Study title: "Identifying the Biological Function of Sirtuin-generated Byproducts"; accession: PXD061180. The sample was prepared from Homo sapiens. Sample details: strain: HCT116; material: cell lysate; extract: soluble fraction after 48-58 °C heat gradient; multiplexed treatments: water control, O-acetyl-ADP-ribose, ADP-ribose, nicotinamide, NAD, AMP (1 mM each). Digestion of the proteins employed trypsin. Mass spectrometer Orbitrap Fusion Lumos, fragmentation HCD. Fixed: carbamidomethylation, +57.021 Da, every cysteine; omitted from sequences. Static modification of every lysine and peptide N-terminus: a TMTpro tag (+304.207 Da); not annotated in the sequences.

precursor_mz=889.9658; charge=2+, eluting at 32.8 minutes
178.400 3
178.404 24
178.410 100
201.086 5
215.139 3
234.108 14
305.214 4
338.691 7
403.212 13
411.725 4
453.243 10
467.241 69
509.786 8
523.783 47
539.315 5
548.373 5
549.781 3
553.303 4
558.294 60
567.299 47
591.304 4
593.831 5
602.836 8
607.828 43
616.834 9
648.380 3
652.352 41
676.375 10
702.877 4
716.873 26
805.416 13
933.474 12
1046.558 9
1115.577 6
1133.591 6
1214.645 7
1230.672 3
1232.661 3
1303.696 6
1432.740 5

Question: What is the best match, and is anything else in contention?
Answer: AYHEQLSVAEITN - firm

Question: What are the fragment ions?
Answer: 558.294 (b(7)-H2O++), 523.783 (b(6)++), 567.299 (b(7)++), 607.828 (b(8)-H2O++), 652.352 (b(9)++), 716.873 (b(10)++), 234.108 (y(2)), 805.416 (b(4)), 933.474 (b(5)), 676.375 (b(3)), 616.834 (b(8)++), 1046.558 (b(6)), 1214.645 (b(8)-H2O), 1133.591 (b(7)), 1303.696 (b(9)), 1115.577 (b(7)-H2O), 1432.740 (b(10)), 539.315 (b(2)), 201.086 (int AE), 305.214 (whole tag), 648.380 (a(3)), 215.139 (int IT), 1232.661 (b(8))